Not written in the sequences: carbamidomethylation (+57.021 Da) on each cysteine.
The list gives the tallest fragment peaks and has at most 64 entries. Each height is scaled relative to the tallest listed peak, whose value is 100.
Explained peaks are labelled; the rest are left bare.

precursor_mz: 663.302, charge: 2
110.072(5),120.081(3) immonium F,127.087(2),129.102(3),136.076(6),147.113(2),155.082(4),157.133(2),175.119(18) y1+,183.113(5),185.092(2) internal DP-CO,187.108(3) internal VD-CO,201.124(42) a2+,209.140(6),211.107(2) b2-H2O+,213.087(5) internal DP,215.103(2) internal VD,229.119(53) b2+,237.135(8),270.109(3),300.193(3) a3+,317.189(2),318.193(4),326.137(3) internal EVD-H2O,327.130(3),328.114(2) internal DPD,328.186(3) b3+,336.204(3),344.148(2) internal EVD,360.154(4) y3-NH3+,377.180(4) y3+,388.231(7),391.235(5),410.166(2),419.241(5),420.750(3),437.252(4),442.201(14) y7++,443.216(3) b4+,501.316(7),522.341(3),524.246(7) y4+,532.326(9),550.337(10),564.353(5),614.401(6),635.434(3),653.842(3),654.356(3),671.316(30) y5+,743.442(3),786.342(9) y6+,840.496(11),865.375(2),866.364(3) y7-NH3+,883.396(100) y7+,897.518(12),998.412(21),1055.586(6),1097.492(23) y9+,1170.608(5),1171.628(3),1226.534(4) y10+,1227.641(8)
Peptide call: VEVDPDFFSDR - very high
Mods: none | Calculated monoisotopic mass: 1324.5935 Da | Explained intensity: 63% | Cleavages seen: 9 of 10 | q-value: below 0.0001 | Residues whose order the peaks leave open: S9-D10
Another precursor seems to contribute: HVVTLIPGDGTGPELIAAAR [z=3] - 237.14 is b2+ | 336.20 is b3+ | 388.23 is y4+ | 437.25 is b4+ | 501.32 is y5+ | 550.34 is b5+ | 614.40 is y6+ | 743.44 is y7+ | 840.50 is y8+ | 897.52 is y9+ | 1055.59 is y11+ | 1170.61 is y12+ | 1227.64 is y13+

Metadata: The sample derives from Moorella thermoacetica ATCC 39073. Proteins extracted with 1% SDS and 8 M urea, sonicated, trypsin digested, C18 spin column cleanup; EASY-nano-LC 1200 coupled to Orbitrap Fusion Lumos, DDA, label-free. Sample details: strain: ATCC 39073. Proteins were digested with trypsin. Spectra were recorded on Orbitrap Fusion Lumos using HCD fragmentation.